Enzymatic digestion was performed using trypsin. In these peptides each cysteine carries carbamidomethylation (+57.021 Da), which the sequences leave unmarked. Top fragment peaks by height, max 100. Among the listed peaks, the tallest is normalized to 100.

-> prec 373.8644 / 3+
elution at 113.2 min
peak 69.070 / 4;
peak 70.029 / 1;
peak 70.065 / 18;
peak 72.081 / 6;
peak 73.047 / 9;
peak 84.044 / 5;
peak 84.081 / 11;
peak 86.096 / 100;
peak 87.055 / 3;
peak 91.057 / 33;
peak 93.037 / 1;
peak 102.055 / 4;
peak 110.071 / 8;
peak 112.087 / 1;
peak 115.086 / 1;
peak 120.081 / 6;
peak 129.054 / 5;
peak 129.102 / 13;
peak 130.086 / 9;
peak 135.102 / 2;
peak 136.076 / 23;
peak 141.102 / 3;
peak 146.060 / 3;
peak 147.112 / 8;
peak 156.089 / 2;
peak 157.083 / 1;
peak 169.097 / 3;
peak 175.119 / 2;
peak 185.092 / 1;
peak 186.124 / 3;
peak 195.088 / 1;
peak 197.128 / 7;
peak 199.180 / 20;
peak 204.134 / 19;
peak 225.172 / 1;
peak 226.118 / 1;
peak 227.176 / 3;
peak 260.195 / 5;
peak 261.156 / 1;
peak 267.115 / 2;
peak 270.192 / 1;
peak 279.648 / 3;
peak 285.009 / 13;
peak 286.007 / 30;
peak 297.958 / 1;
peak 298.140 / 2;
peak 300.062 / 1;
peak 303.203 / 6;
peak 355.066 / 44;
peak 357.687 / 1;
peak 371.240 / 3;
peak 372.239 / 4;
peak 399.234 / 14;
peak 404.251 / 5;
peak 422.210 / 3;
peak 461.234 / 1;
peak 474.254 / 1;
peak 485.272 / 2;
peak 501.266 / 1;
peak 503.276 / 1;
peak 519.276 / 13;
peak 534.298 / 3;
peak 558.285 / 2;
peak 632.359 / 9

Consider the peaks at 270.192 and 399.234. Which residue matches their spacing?
The distance between the peaks is 129.042, which fits the residue mass of glutamate (E), 129.043.

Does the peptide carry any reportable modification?
No modifications to list.

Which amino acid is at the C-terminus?
Lysine (K)

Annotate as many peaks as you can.
imm P = 70.065, imm E-H2O = 84.044, imm K-NH3 = 84.081, imm L/I = 86.096, imm N = 87.055, imm E = 102.055, imm R-NH3 = 112.087, y1-H2O+ = 129.102, y1-NH3+ = 130.086, imm Y = 136.076, y1+ = 147.112, y2+ = 261.156, b2+ = 270.192, y5++ = 279.648, internal PEA = 298.140, a3+ = 371.240, b3+ = 399.234, y4+ = 461.234, y5+ = 558.285

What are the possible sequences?
RIEYPEANK - high, 99%